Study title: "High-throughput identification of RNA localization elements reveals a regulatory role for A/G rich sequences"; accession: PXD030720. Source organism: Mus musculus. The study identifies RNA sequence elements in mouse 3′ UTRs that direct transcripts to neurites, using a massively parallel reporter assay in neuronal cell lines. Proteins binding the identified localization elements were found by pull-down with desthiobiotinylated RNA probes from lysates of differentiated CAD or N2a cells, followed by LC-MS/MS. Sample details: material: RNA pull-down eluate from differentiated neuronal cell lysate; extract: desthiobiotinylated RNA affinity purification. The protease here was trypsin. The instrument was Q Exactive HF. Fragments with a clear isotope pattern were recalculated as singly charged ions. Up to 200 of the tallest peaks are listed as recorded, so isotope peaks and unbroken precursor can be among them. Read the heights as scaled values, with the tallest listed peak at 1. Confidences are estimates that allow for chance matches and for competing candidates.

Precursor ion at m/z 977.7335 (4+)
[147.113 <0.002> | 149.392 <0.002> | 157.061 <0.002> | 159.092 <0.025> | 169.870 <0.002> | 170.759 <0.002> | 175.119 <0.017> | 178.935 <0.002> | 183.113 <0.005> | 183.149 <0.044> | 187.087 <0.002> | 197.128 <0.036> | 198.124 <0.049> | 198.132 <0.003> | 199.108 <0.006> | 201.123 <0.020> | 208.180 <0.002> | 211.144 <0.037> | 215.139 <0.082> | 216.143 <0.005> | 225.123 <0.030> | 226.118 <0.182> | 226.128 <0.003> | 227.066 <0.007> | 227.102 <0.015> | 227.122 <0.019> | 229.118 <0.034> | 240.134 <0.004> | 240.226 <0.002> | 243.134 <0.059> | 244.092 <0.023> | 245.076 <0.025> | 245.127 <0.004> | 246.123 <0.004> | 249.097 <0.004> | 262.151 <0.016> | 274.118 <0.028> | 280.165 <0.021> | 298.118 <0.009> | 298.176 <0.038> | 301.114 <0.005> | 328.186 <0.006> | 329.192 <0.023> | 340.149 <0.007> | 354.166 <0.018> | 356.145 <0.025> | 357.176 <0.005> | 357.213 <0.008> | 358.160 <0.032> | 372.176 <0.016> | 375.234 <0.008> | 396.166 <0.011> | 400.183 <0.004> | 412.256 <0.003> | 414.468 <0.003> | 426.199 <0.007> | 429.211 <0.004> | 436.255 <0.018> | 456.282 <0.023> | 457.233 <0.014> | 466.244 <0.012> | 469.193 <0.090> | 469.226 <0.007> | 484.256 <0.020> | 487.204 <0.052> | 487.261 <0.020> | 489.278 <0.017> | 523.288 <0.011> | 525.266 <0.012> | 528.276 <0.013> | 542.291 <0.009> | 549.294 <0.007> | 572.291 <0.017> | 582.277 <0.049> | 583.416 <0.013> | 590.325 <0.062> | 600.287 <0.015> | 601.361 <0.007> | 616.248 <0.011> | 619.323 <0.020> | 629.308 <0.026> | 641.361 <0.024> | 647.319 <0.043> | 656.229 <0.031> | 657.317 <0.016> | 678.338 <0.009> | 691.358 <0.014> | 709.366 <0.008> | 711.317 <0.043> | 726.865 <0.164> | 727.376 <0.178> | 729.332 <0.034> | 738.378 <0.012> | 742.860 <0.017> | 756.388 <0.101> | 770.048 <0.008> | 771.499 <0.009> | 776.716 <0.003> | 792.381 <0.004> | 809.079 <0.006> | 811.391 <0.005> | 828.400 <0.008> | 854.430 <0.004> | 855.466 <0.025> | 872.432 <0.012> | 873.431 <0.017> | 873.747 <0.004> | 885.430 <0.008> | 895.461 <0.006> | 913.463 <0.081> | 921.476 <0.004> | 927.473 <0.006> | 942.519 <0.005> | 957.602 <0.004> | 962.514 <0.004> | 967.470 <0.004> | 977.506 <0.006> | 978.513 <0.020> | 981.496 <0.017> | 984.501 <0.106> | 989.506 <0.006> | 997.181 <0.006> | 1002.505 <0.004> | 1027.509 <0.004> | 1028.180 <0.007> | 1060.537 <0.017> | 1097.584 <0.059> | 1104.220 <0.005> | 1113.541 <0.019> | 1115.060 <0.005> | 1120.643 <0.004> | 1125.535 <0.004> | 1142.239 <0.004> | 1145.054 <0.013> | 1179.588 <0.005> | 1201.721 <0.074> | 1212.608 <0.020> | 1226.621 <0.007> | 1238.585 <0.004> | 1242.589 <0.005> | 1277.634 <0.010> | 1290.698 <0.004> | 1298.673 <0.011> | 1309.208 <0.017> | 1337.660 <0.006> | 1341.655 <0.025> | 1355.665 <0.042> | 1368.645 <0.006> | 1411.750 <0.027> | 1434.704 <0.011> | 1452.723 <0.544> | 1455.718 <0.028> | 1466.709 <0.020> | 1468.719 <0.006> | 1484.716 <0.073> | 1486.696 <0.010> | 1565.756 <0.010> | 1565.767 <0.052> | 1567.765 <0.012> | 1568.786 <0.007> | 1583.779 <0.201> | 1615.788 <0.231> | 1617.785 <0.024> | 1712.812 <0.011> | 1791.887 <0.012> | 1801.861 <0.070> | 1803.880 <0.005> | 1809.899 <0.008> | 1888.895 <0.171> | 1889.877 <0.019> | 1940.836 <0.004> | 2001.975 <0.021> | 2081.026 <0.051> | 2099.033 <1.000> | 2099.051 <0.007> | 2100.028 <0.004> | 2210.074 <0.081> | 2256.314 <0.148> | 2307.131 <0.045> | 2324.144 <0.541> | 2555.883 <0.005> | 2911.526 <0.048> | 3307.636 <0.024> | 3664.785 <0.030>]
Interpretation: ELEDLEVDGQKVEVPQPLSWYPEELAWHTNLSR via the M+1 peak
How sure: highly likely
Runners-up: ELEDLEVDGQKVEVPQ[Deamidated]PLSWYPEELAWHTNLSR (less likely)
The 1 Da shift has two readings: isotope or deamidation.
Modifications: none
Monoisotopic mass: 3905.9112 Da
Protein match: RNA cytosine C(5)-methyltransferase NSUN2 (Nsun2, Q1HFZ0)
Position in protein: 101-133
Taxon: Mus musculus
Residues the ladder does not order: E1-L2, D8-V12, P15-Q16, P22-E23, W27-H28
Peak identities (best match): 159.092 immonium W | 175.119 y1 | 183.113 internal LS-18 | 183.149 internal PL-28 | 197.128 internal VP | 198.124 internal PQ-28 | 198.132 internal VP isotope | 199.108 internal PE-28 | 201.123 internal LS | 211.144 internal PL | 215.139 a2 | 216.143 a2 isotope | 225.123 b2-18 | 226.118 internal PQ | 226.128 b2-18 isotope | 227.066 internal ED-18 | 227.102 internal PE | 229.118 internal DL | 243.134 b2 | 245.076 internal ED | 245.127 y2-17 | 246.123 internal SW-28 | 262.151 y2 | 274.118 internal SW | 280.165 internal PLS-18 | 298.176 internal PLS | 301.114 internal DGQ | 328.186 internal VEV | 340.149 internal LED-18 | 354.166 b3-18 | 356.145 internal PEE | 357.213 internal KVE | 358.160 internal LED | 372.176 b3 | 375.234 y3 | 400.183 internal VDGQ | 429.211 internal DGQK | 436.255 internal PQPL | 456.282 internal KVEV | 457.233 y7(2+) | 466.244 internal HTNL | 469.193 b4-18 | 469.226 internal PEEL | 484.256 internal PLSW | 487.204 b4 | 489.278 y4 | 523.288 internal PQPLS | 549.294 y9(2+) | 572.291 a5 | 582.277 b5-18 | 590.325 y5 | 600.287 b5 | 647.319 internal PLSWY | 678.338 b12(2+) | 709.366 y6-18 | 711.317 b6-18 | 726.865 y12(2+) | 729.332 b6 | 742.860 b13(2+) | 828.400 b7 | 913.463 y7 | 967.470 y8-17 | 984.501 y8 | 1097.584 y9 | 1226.621 y10 | 1238.585 b11-18 | 1337.660 b12-18 | 1355.665 b12 | 1434.704 y12-18 | 1452.723 y12 | 1466.709 b13-18 | 1484.716 b13 | 1565.767 b14-18 | 1583.779 b14 | 1615.788 y13 | 1801.861 y14 | 1888.895 y15 | 2001.975 y16 | 2081.026 y17-18 | 2099.033 y17 | 2100.028 y17 isotope | 2210.074 y18-17 | 2307.131 y19-17 | 2324.144 y19 | 3307.636 y28 | 3664.785 y31